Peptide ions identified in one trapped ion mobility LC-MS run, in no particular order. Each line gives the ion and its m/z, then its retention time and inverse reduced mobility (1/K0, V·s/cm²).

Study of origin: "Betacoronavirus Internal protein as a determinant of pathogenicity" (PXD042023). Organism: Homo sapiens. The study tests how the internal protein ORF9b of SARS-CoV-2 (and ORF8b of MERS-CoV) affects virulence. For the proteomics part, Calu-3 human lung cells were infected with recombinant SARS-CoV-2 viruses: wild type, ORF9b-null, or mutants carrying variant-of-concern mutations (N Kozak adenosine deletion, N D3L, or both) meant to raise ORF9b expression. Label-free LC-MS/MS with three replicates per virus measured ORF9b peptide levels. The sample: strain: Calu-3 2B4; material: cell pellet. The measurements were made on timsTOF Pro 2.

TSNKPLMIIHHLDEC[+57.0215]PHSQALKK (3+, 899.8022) RT 22.5 min; 1/K0 = 1.042
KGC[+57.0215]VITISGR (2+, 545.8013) RT 16.5 min; 1/K0 = 0.866
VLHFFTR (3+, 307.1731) RT 25.5 min; 1/K0 = 0.702
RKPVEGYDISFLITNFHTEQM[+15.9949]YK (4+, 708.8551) RT 41.3 min; 1/K0 = 1.001
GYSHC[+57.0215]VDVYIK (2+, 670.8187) RT 23.4 min; 1/K0 = 0.985
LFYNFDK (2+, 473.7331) RT 33.5 min; 1/K0 = 0.807
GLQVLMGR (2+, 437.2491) RT 30.1 min; 1/K0 = 0.809
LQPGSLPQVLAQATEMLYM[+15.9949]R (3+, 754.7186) RT 55.5 min; 1/K0 = 1.020
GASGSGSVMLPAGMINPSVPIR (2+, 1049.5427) RT 45.3 min; 1/K0 = 1.205